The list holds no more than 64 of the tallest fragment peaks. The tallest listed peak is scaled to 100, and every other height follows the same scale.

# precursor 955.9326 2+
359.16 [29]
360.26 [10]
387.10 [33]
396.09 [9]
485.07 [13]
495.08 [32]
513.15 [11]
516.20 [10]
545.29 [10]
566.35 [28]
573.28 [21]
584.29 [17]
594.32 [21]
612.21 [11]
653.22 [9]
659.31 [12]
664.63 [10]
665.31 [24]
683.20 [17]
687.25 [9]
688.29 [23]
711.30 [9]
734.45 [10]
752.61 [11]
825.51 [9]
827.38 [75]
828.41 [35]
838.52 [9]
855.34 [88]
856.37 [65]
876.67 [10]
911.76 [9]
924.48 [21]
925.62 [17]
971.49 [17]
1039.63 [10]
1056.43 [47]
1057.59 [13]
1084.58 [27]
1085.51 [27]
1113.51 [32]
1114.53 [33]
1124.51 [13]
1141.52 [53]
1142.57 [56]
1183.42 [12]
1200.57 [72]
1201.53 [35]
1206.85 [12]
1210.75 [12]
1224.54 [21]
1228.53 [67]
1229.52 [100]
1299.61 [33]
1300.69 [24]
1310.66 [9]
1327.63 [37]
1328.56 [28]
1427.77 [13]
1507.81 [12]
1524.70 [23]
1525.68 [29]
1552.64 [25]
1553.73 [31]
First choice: ASYYVVSGNDPANGEPS(fo)R, probability 85%
PTMs: formylation on S17
Chemical formula: C81H119N23O31
Theoretical neutral mass: 1909.8442 Da
Share of listed intensity explained: 43%
Bonds covered: 10 of 17
Order taken from the database: A1-Y4, N9-D10, P11-A12, P16-R18
Labelled peaks:
  387.10 y3 +PS(fo)R
  516.20 y4 +E
  573.28 y5 +G
  687.25 y6 +N
  855.34 y8 +PA
  1084.58 y10 +ND
  1141.52 y11 +G
  1228.53 y12 +S
  1327.63 y13 +V
  485.07 b4
  584.29 b5 +V
  683.20 b6 +V
  827.38 b8 +SG
  1056.43 b10 +ND
  1224.54 b12 +PA
  1524.70 b15 +NGE
  566.35 b5-H2O
  665.31 b6-H2O
  924.48 b9-NH3
  828.41 b8 isotope
  1057.59 b10 isotope
  1328.56 y13 isotope

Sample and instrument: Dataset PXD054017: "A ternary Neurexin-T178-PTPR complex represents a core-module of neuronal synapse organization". The study covers Mus musculus and Rattus norvegicus. Conditions of this sample: material: brain membrane fraction; treatment: affinity purification with anti-NRX1-3; method: Orbitrap Elite, CID top10. Proteins were digested with trypsin. How were the ions fragmented? By CID. Fragment tolerance: 0.5 m/z.